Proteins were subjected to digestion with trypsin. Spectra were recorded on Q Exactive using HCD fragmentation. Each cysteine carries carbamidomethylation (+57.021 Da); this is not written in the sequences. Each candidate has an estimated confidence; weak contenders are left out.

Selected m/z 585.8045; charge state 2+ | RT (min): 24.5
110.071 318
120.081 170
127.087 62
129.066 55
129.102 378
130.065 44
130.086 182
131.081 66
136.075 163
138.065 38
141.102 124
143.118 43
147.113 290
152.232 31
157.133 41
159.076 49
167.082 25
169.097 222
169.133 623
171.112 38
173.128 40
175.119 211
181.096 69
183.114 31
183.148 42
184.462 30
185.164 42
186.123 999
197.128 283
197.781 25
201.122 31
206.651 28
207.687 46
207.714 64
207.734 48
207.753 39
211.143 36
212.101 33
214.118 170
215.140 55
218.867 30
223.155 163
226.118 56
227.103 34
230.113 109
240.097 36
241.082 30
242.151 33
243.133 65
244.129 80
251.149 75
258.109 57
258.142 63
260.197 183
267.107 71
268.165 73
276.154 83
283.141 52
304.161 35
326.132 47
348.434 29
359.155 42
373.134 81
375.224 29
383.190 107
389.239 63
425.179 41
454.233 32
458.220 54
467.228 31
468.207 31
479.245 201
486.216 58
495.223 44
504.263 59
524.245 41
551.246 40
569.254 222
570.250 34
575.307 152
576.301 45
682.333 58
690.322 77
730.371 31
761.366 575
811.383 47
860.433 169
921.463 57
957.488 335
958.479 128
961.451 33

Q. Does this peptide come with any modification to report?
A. No reportable modification.

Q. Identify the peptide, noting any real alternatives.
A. NVPVADADIEK - confident

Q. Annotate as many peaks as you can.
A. y1-H2O (129.102), y1-NH3 (130.086), y1 (147.113), a2 (186.123), b2 (214.118), ADA internal (258.109), y2-H2O (258.142), PVA internal (268.165), y2 (276.154), ADAD internal (373.134), PVAD internal (383.190), y3 (389.239), y9++ (479.245), y4 (504.263), PVADAD internal (569.254), y5 (575.307), y6 (690.322), y7 (761.366), y8 (860.433), y9 (957.488)

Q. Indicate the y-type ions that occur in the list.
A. y1, y2, y3, y4, y5, y6, y7, y8 and y9.

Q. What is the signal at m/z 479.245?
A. m/z 479.245 is identified as y9++, representing the last 9 residues (PVADADIEK), charge 2+.

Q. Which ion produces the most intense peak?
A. The annotation at m/z 186.123 is a2, which stands for the first 2 residues (NV), charge 1+, minus CO.

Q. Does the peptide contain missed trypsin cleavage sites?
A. It has none.